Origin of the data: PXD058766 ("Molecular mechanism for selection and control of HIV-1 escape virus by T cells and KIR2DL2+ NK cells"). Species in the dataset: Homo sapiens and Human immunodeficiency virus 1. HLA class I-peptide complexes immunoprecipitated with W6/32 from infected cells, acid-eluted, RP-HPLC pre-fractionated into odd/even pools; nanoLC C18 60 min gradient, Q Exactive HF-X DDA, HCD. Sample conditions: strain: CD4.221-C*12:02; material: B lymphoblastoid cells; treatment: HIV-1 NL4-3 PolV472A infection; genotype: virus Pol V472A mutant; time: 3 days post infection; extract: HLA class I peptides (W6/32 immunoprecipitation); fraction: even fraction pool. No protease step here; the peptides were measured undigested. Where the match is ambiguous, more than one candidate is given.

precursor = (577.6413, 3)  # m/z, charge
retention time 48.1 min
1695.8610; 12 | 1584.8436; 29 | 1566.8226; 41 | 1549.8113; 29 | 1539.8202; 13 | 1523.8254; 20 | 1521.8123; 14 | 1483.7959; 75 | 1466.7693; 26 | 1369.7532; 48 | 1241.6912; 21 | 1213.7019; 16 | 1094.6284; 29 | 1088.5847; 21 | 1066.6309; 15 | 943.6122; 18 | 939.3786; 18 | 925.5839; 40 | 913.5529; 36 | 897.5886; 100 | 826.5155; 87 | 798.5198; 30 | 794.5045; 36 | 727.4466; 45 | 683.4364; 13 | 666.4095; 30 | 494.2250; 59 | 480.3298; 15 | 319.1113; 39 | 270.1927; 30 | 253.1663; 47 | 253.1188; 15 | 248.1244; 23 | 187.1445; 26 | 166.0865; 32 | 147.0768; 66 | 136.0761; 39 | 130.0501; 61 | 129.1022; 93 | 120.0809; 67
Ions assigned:
* 1483.80 = b(11)
* 120.08 = Imm-F
* 147.08 = y(1)
* 130.05 = y(1)-NH3
* 1369.75 = b(10)
* 253.17 = b(2)-NH3
* 1566.82 = b(12)-H2O
* 136.08 = Imm-Y
* 794.50 = b(6)
* 913.55 = b(7)-H2O
* 666.41 = b(5)
* 270.19 = b(2)
* 1094.63 = b(8)
* 1584.84 = b(12)
* 1466.77 = b(11)-NH3
* 248.12 = y(2)
* 1241.69 = b(9)
* 1213.70 = a(9)
* 480.33 = b(4)
* 1066.63 = a(8)
Shortlist:
1. IRPLWKHYFQNTQ | high, 99%
Elemental formula: C82H119N23O19
Theoretical neutral mass: 1729.9053 Da
Matched intensity: 51%
Cleavages seen: 9 of 12
Organism: Homo sapiens
Order taken from the database: I1-R2, P3-L4, H7-Y8